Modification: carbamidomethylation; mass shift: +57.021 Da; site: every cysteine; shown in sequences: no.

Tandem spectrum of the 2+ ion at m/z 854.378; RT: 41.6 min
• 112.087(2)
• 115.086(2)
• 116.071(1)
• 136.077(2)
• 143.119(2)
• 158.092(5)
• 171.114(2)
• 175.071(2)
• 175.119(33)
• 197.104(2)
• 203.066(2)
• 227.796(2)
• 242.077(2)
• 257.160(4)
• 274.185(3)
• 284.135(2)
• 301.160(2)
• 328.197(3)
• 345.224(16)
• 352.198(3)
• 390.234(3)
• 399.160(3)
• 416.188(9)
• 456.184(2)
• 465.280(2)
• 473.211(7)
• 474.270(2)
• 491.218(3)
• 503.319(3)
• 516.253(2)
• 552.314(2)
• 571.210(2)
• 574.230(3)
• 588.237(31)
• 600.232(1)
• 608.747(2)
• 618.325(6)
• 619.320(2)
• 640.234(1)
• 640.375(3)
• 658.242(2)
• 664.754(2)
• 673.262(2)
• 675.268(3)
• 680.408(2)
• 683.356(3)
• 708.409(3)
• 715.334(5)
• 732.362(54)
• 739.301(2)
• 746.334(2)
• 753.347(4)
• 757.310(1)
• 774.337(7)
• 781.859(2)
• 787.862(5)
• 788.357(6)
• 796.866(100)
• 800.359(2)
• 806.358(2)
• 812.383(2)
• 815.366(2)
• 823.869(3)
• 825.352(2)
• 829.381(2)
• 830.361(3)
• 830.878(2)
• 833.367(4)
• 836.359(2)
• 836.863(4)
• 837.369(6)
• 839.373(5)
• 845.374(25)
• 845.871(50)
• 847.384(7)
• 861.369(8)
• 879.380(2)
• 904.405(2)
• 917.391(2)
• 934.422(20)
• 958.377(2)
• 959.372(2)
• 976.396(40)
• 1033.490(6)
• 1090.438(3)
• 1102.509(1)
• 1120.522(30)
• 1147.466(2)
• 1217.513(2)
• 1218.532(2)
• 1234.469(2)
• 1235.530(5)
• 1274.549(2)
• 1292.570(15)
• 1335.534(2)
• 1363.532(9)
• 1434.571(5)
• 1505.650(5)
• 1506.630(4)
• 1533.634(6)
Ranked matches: {"DSGRGDSVSDNGSEAVR": "99%"}
PTMs: none
Elemental formula: C64H106N24O31
Explained intensity: 85%
Bonds covered: 15 of 16
From protein: Programmed cell death protein 4 (Pdcd4, Q61823)
Taxon: Mus musculus
Measured neutral mass: 1706.741 Da
Fragment matches:
y1	175.119
y2	274.185
y3	345.224
y4	474.270
y6	618.325
y7	732.362
y8	847.384
y9	934.422
y10	1033.490
y11	1120.522
y13	1292.570
y15^2	753.347
y16^2	796.866
b2	203.066
b4	416.188
b5	473.211
b6	588.237
b7	675.268
b8	774.337
b9	861.369
b10	976.396
b11	1090.438
b12	1147.466
b12^2	574.230
b14	1363.532
b15	1434.571
b16	1533.634
y1-NH3	158.092
y2-NH3	257.160
y3-NH3	328.197
y7-NH3	715.334
y8-H2O	829.381
y8-NH3	830.361
y9-NH3	917.391
y11-H2O	1102.509
y12-NH3	1218.532
y13-H2O	1274.549
y16-H2O^2	787.862
y16-NH3^2	788.357
b3-H2O	242.077
b4-NH3	399.160
b5-NH3	456.184
b6-NH3	571.210
b7-NH3	658.242
b8-NH3	757.310
b10-H2O	958.377
b10-NH3	959.372
b13-H2O^2	608.747
b14-H2O^2	673.262
a2	175.071
a14	1335.534
a16	1505.650
parent-H2O^2	845.374
parent-NH3^2	845.871
int AV-CO	143.119
int AV	171.114
int SGR	301.160
imm. R-NH3	112.087

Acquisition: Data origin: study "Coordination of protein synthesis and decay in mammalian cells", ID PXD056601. Sample origin: Mus musculus. Protease: trypsin. Mass spectrometer: Orbitrap Exploris 480. Fragmentation method: HCD.